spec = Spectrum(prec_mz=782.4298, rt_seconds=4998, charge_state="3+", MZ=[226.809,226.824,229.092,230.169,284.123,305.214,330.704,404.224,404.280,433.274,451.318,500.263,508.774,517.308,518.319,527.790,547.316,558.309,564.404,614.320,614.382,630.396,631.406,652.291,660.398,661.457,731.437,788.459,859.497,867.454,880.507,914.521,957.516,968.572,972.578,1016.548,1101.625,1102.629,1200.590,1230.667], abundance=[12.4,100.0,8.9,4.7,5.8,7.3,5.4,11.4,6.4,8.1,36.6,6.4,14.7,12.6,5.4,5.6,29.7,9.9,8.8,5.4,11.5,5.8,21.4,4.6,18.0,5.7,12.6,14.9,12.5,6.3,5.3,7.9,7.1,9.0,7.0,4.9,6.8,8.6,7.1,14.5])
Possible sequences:
* (tmtpro)-QNLQNNVEELQTIITQR, 99%
Modified residues: a TMTpro tag on the N-terminus | Elemental formula: C93[13C]7H170N28[15N]2O34 | Calculated mass: 2344.2671 Da | Precursor error: +0.2 ppm | Intensity explained: 35% | Cleavages seen: 13 of 16 | Protein match: Uncharacterized protein (Bd3284, Q6MI85) | Protein positions: 196-212 | Neutral mass: 2344.268 Da
Assignments: y3 404.224, y4 517.308, y5 630.396, y6 731.437, y7 859.497, y8 972.578, y9 1101.625, y10 1230.667, b1 433.274, b2 547.316, b3 660.398, b4 788.459, b6 1016.548, cleaved tag 305.214, y9 iso1 1102.629

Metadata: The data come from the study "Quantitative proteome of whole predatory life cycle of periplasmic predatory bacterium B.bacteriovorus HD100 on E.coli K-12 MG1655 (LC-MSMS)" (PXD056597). Sample source (organism): Bdellovibrio bacteriovorus HD100. The protein sample was treated with trypsin for digestion. Which instrument? Orbitrap Fusion Lumos.